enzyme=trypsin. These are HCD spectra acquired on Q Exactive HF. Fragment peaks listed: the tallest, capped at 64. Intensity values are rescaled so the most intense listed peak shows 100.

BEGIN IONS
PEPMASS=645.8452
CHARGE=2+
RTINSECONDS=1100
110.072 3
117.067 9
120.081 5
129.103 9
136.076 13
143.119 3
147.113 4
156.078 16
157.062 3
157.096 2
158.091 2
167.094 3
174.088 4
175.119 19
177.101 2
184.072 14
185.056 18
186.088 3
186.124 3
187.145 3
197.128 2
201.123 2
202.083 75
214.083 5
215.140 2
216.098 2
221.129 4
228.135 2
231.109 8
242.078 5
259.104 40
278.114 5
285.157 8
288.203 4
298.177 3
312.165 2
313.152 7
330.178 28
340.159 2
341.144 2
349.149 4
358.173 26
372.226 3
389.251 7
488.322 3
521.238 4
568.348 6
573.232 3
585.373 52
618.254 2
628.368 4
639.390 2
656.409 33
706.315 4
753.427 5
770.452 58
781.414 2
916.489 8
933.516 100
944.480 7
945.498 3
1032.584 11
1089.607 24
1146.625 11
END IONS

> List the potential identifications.
(cam)-SGGVYNAPVTIR
Confidence: 0.85
Other candidates: n/a

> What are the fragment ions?
- y1, 175.12
- y2, 288.20
- y3, 389.25
- y4, 488.32
- y5, 585.37
- y6, 656.41
- y7, 770.45
- y8, 933.52
- y9, 1032.58
- y10, 1089.61
- y11, 1146.63
- b2, 202.08
- b3, 259.10
- b4, 358.17
- b5, 521.24
- b7, 706.32
- y1-NH3, 158.09
- y3-NH3, 372.23
- y5-NH3, 568.35
- y7-NH3, 753.43
- y8-NH3, 916.49
- b2-H2O, 184.07
- b4-H2O, 340.16
- b6-NH3, 618.25
- a1, 117.07
- a2, 174.09
- a3, 231.11
- a4, 330.18
- int. GV-CO, 129.10
- int. GV, 157.10
- int. NA, 186.09
- int. TI-CO, 187.15
- int. PV, 197.13
- int. VT, 201.12
- int. TI, 215.14
- int. YN, 278.11
- int. PVT, 298.18
- int. YNA, 349.15
- imm Y, 136.08

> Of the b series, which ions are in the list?
b2, b3, b4, b5 and b7.

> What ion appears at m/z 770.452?
The annotation at m/z 770.452 is y7, which stands for the last 7 residues (NAPVTIR), charge 1+.